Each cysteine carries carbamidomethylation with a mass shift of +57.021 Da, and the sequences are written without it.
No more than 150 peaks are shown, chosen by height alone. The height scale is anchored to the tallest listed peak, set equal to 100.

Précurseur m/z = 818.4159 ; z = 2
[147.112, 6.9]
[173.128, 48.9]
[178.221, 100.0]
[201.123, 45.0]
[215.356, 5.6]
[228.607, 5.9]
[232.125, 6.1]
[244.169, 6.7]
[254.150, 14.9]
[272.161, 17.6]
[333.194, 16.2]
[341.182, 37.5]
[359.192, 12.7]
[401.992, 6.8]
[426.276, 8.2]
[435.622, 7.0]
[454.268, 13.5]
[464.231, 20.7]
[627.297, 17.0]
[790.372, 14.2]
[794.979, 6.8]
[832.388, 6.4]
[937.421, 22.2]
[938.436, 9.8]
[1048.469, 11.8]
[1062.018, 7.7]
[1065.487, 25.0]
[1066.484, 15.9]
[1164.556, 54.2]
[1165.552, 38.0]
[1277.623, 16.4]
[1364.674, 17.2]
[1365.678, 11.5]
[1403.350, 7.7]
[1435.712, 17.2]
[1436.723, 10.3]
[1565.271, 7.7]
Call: SLASIVQFYYMWK, high
Mods: none
Error: +0.3 ppm
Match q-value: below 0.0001
Measured neutral mass: 1634.817 Da
Order taken from the database: S1-L2, F8-Y9
Ions assigned:
* 147.112 = y1
* 173.128 = a2
* 201.123 = b2
* 244.169 = a3
* 254.150 = b3-H2O
* 272.161 = b3
* 333.194 = y2
* 341.182 = b4-H2O
* 359.192 = b4
* 454.268 = b5-H2O
* 464.231 = y3
* 627.297 = y4
* 937.421 = y6
* 1048.469 = y7-NH3
* 1065.487 = y7
* 1066.484 = y7 isotope
* 1164.556 = y8
* 1165.552 = y8 isotope
* 1277.623 = y9
* 1364.674 = y10
* 1365.678 = y10 isotope
* 1435.712 = y11
* 1436.723 = y11 isotope

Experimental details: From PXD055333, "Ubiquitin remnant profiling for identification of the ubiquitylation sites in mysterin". Species sampled: Homo sapiens. Sample details: strain: HEK293T; material: cells; genotype: mysterin RING finger and ATPase mutant (H4014N/K2426A/K2775A) overexpression; extract: K-ε-GG ubiquitin remnant peptide enrichment. Digestion enzyme: trypsin. The mass spectrometer used was Orbitrap Fusion Lumos, with HCD as the fragmentation method.